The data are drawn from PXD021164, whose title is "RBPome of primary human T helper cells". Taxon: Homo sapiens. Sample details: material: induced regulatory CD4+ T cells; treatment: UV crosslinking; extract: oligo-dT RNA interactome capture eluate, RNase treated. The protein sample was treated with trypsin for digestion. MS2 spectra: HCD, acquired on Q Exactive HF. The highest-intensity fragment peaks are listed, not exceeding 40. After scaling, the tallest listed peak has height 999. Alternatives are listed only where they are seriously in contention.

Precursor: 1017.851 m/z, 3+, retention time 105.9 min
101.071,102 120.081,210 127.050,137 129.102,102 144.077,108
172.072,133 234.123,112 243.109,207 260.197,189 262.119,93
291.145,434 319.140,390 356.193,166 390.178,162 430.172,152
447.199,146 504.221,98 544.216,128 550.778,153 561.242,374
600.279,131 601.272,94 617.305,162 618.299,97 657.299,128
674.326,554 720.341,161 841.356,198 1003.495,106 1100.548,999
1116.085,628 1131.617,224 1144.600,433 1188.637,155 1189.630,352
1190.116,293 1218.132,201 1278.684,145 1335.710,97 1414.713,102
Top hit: [Carbamidomethyl]-NFQNIFPPSATLHLSNIPPSVSEEDLK
Match confidence: 0.35
Other candidates: none close
Measured neutral mass: 3050.531 Da
What each peak is: 1100.548 [y10], 1116.085 [y21^2+], 674.326 [b5], 291.145 [a2], 319.140 [b2], 561.242 [b4], 120.081 [immonium F], 243.109 [internal QN], 260.197 [y2], 356.193 [internal QNI], 390.178 [internal FQN], 720.341 [y6], 550.778 [y10^2+], 430.172 [b3-NH3], 447.199 [b3], 172.072 [b1], 657.299 [b5-NH3], 544.216 [b4-NH3], 144.077 [a1], 1003.495 [y9], 1414.713 [y13], 101.071 [immonium Q], 129.102 [y1-H2O]